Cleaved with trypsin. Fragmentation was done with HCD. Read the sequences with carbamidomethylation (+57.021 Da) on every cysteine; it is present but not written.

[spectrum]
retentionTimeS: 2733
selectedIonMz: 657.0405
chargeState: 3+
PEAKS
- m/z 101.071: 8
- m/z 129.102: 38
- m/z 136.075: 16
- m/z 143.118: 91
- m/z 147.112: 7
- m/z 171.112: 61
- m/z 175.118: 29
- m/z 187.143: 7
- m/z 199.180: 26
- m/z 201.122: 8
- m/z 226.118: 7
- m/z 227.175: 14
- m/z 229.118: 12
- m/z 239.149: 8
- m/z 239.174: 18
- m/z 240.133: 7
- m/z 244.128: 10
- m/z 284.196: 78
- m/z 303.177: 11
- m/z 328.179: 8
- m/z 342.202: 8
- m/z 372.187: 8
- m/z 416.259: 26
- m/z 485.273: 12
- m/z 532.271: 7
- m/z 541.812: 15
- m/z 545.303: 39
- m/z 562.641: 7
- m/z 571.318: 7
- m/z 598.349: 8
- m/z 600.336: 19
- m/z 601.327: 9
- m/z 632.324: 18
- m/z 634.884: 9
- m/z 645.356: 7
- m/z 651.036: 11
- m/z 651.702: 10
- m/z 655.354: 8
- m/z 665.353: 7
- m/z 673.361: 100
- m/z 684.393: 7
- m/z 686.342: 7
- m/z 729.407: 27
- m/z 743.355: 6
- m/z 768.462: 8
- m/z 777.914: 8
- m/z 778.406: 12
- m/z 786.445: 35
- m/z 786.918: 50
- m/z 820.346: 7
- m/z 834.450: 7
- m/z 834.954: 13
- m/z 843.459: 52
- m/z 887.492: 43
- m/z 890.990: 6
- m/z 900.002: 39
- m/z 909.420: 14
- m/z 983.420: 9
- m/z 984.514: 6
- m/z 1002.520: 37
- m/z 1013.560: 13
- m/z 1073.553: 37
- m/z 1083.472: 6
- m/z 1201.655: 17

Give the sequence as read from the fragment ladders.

In neutral form, the 3+ precursor at m/z 657.0405 has a mass of 1968.100 Da.

Start at 19.018 (water plus a proton) and follow the y series from the C-terminus:
y1 175.118: +156.100 = R
y2 303.177: +128.059 = Q
y3 416.259: +113.082 = L/I
y4 545.303: +129.044 = E
y5 673.361: +128.058 = Q
y6 786.445: +113.084 = L/I
y7 887.492: +101.047 = T
y8 1002.520: +115.028 = D
y9 1073.553: +71.033 = A
y10 1201.655: +128.102 = K
From: last y ion; to: whole peptide (MH+); difference: 767.45 = unidentified residues

b series, reading in from the N-terminus, initial value a proton (1.007):
b2 171.112: +170.105 = a gap that fits A + V, or G + L/I (order open)
b3 284.196: +113.084 = L/I
b 768.462: +484.266 = unidentified residues

These steps get as far as {170.105}L{484.266}KADTLQELQR, leaving the gaps open. Mass does not tell L from I, so L stands for either.

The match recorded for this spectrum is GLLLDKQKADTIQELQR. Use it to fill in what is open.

Gap 170.105 -> GL (170.106)
Gap 484.266 -> LDKQ (484.265)
Total: 1968.100 Da calculated, 1968.100 Da from the precursor.

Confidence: very high
What each peak is: 101.071 [Q immonium], 143.118 [a2], 171.112 [b2], 175.118 [y1], 199.180 [internal-LL-CO], 201.122 [internal-LD-CO], 227.175 [internal-LL], 229.118 [internal-LD], 244.128 [internal-DK], 284.196 [b3], 303.177 [y2], 328.179 [y5-H2O^2+], 342.202 [internal-LLD], 372.187 [internal-DKQ], 416.259 [y3], 485.273 [internal-LDKQ], 541.812 [b10^2+], 545.303 [y4], 562.641 [y14^3+], 600.336 [y15^3+], 601.327 [y10^2+], 651.036 [precursor-H2O^3+], 655.354 [y5-H2O], 665.353 [y11^2+], 673.361 [y5], 729.407 [y12^2+], 768.462 [b7], 777.914 [y13-H2O^2+], 778.406 [y13-NH3^2+], 786.445 [y6], 786.918 [y13^2+], 834.450 [y14-H2O^2+], 834.954 [y14-NH3^2+], 843.459 [y14^2+], 887.492 [y7], 890.990 [y15-H2O^2+], 900.002 [y15^2+], 984.514 [y8-H2O], 1002.520 [y8], 1073.553 [y9], 1201.655 [y10]